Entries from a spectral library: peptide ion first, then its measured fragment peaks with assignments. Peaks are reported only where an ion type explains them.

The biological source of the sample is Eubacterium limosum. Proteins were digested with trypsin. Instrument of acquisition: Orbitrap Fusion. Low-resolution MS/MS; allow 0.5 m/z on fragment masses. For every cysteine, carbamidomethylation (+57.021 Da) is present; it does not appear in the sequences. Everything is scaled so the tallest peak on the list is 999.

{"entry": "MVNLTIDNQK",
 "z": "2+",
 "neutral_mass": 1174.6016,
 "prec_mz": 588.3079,
 "Mz": [579.2,718.4,945.5,617.3,504.3,345.2,458.3,946.5,719.5,831.4,389.3,654.4,559.3,203.2,430.4,231.1,473.2,787.5,832.5,505.3,542.2,1029.5,672.4,618.4,541.3,459.3],
 "rel_int": [999,940,917,596,431,348,347,324,288,256,224,222,213,190,176,170,135,130,113,105,105,99,96,88,69,68],
 "label": ["precursor-H2O^2","y6","y8","y5","y4","b3","b4","y8 isotope","y6 isotope","y7","y3","b6-H2O","b5","a2","a4","b2","y8^2","b7","y7 isotope","y4 isotope","b5-NH3","b9","b6","y5 isotope","b5-H2O","b4 isotope"]}
Conf.: 99%

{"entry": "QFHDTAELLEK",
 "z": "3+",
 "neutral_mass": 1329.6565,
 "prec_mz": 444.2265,
 "Mz": [438.4,502.4,631.4,389.3,415.3,812.4,702.5,503.4,632.4,390.3],
 "rel_int": [999,88,74,69,30,28,28,25,21,16],
 "label": ["precursor-H2O^3","y4","y5","y3","b7^2","b7-NH3","y6","y4 isotope","y5 isotope","y3 isotope"]}
Conf.: 99%

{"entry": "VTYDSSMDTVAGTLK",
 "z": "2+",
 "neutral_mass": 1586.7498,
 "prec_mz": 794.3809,
 "Mz": [785.5,694.5,489.3,804.5,935.5,1109.6,1022.6,418.4,689.5,1224.8,1023.6,1110.6,1388.7,1387.7,936.5,766.4,479.3,1081.4,1170.5,1225.8],
 "rel_int": [999,626,407,399,347,343,329,302,275,239,219,198,195,195,188,180,150,146,145,141],
 "label": ["precursor-H2O^2","y13^2","y5","y8","y9","y11","y10","y4","y7","y12","y10 isotope","y11 isotope","y13 isotope","y13","y9 isotope","b7-H2O","b4","b10-H2O","b11","y12 isotope"]}
Conf.: 99%